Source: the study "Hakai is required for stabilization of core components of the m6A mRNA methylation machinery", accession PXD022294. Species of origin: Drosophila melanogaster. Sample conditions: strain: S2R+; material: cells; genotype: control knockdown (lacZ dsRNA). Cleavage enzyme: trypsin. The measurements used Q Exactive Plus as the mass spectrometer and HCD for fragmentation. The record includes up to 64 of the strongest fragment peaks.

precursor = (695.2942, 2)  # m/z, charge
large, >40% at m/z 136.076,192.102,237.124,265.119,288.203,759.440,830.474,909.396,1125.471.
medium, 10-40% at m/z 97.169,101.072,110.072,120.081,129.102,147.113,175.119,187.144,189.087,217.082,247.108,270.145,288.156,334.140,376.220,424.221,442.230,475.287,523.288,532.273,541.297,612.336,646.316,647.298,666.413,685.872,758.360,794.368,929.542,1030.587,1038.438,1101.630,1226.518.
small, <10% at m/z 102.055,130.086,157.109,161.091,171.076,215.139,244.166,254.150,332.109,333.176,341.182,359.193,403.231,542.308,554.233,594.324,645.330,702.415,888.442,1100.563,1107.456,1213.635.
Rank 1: YTSEDFDEDLR (confidence 0.99)
Mods: none | Elemental formula: C59H84N14O25 | Calculated monoisotopic mass: 1388.5732 Da | Precursor mass error: +0.5 ppm | Bond coverage: 10 of 10 | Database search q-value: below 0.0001 | From protein: Dynein heavy chain, cytoplasmic (Dhc64C, P37276) | Residues: 2952-2962 | Taxon: Drosophila melanogaster
Matched peaks:
immonium E 102.055
immonium F 120.081
immonium Y 136.076
y1-H2O 157.109
y1 175.119
internal SE 217.082
a2 237.124
b2-H2O 247.108
b2 265.119
y2 288.203
internal SED 332.109
b3-H2O 334.140
y3 403.231
y4 532.273
y9-H2O++ 554.233
y5 647.298
y6 794.368
y7 909.396
y8 1038.438
y9-H2O 1107.456
y9 1125.471
y10 1226.518
Probable second peptide in the scan: TSVATVAGGAVVGATK/2 at m/z 694.89, with y1 147.113, b2 189.087, b3 288.156, b4 359.193, y4 376.220, y5 475.287, y8 702.415, y9 759.440, y10 830.474, y11 929.542, y12 1030.587, y13 1101.630